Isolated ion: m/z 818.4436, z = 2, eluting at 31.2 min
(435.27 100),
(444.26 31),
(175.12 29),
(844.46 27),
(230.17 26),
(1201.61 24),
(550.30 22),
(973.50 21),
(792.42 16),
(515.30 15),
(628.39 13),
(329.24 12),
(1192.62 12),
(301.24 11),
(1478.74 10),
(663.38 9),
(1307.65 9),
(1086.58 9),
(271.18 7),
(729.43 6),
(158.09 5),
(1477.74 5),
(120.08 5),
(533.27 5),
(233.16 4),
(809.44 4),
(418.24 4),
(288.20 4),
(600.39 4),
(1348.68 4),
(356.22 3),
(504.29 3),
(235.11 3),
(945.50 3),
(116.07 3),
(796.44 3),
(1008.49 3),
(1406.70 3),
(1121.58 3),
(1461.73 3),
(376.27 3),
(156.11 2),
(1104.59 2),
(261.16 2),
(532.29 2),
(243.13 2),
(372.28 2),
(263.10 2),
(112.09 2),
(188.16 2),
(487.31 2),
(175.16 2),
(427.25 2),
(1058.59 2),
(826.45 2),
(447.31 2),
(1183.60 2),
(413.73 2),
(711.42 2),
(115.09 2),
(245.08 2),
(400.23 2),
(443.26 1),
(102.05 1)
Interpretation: (tmt)-VDALTDEIN(deam)FLR (0.85) or (tmt)-VDALTDELN(deam)FLR (0.10)
The I/L forms fit the peaks equally well.
Mods: a TMT 6/10/11-plex tag on the N-terminus and deamidation on N9
Cleavages seen: 11 of 11
Precursor neutral mass: 1634.873 Da
Order not shown by the fragments: none
Peaks accounted for for the first candidate: 435.27 y(3) | 444.26 b(2) | 175.12 y(1) | 844.46 b(6) | 230.17 intact tag | 1201.61 b(9) | 550.30 y(4) | 973.50 b(7) | 792.42 y(6) | 515.30 b(3) | 628.39 b(4) | 329.24 b(1) | 1192.62 y(10) | 301.24 a(1) | 663.38 y(5) | 1307.65 y(11) | 1086.58 b(8) | 271.18 y(2)-NH3 | 729.43 b(5) | 158.09 y(1)-NH3 | 120.08 Imm-F | 533.27 y(4)-NH3 | 233.16 int(FL-CO) | 809.44 parent-H2O++ | 418.24 y(3)-NH3 | 288.20 y(2) | 600.39 a(4) | 1348.68 b(10) | 235.11 int(N(deam)F-CO) | 945.50 a(7) | 1008.49 y(8) | 1121.58 y(9) | 261.16 int(FL) | 532.29 y(4)-H2O | 243.13 int(EI) | 263.10 int(N(deam)F) | 112.09 Imm-R-NH3 | 487.31 a(3) | 1058.59 a(8) | 826.45 b(6)-H2O | 1183.60 b(9)-H2O | 711.42 b(5)-H2O | 245.08 int(DE) | 102.05 Imm-E

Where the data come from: The material is from Gallus gallus. Experimental condition: strain: specific-pathogen-free chicken; material: bursa of Fabricius; fraction: 5. The protease here was trypsin. The instrument in this experiment was Q Exactive Plus; ions were fragmented by HCD.